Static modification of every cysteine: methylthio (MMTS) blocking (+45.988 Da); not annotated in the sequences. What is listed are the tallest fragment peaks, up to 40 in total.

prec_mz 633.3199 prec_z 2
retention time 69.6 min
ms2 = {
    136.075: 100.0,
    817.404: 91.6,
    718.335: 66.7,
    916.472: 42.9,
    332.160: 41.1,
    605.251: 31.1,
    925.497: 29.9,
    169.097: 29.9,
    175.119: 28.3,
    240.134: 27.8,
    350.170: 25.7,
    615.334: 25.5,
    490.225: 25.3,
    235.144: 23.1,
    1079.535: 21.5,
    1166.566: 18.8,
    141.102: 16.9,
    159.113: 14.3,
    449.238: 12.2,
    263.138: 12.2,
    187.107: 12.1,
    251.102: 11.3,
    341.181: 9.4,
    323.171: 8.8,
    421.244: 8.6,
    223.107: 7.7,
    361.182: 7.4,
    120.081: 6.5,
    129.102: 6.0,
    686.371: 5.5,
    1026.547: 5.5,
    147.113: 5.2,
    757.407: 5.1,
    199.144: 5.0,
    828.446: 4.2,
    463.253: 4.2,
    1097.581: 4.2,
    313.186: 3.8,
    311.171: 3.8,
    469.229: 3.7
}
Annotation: 175.119 [y(1)], 361.182 [y(3)], 490.225 [y(4)], 605.251 [y(5)], 718.335 [y(6)], 817.404 [y(7)], 916.472 [y(8)], 1079.535 [y(9)], 1166.566 [y(10)], 187.107 [b(2)], 350.170 [b(3)], 449.238 [b(4)], 169.097 [b(2)-H2O], 332.160 [b(3)-H2O], 159.113 [a(2)], 421.244 [a(4)], 199.144 [VV internal], 223.107 [SY-CO internal], 235.144 [YV-CO internal], 251.102 [SY internal], 263.138 [YV internal], 136.075 [immonium Y]
Suggested sequence: VSYVVLDEADR
Chance of being right: 99%
Theoretical neutral mass: 1264.6299 Da; Intensity explained: 78%; Bonds covered: 9 of 10; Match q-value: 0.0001; Precursor neutral mass: 1264.625 Da; Residues the ladder does not order: A9-D10

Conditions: In terms of species, the sample is from Marchantia polymorpha. Protease for the digest: trypsin. Instrument used: Orbitrap Exploris 480. Fragmentation used: HCD.